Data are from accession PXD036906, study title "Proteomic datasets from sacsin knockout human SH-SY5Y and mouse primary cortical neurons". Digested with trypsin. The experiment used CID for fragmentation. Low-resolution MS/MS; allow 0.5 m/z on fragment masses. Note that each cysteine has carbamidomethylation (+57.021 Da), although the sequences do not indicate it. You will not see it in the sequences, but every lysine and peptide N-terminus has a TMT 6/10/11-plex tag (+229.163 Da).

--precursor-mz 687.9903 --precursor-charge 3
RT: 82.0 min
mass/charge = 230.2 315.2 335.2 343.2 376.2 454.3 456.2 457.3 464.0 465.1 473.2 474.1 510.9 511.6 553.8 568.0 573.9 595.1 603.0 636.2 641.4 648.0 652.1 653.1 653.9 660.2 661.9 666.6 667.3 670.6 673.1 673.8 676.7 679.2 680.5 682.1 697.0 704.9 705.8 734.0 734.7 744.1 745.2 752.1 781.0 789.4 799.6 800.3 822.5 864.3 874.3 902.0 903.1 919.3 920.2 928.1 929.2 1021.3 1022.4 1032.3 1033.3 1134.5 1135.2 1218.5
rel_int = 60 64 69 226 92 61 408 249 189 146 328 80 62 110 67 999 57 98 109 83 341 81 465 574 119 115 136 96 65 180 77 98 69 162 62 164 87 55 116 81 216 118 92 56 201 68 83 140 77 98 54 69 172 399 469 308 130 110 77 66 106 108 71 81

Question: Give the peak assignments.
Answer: y3 +ECR (464.0); y4 +M (595.1); y5 +G (652.1); y7 +FE (928.1); y10++ +YNI (660.2); b5 (744.1); b7 +YN (1021.3); b7++ (511.6); b8 +I (1134.5); b8++ (568.0); b9++ +F (641.4); b10++ +E (705.8); b11++ +G (734.7); b12++ +M (799.6); b13++ +E (864.3); y6 or y12++ (781.0); precursor-H2O+++ (682.1); y7 M+1 (929.2); b7 M+1 (1022.4)

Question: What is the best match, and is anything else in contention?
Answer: NSALEYNIFEGMECR
Assignment confidence: 0.99

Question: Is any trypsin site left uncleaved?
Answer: Missed sites: 0.

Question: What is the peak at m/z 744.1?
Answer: m/z: 744.1 | Ion: b5 | Description: the first 5 residues (NSALE), charge 1+

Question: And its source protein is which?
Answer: Dihydropyrimidinase-related protein 2 (Dpysl2, O08553), residues 426 to 440.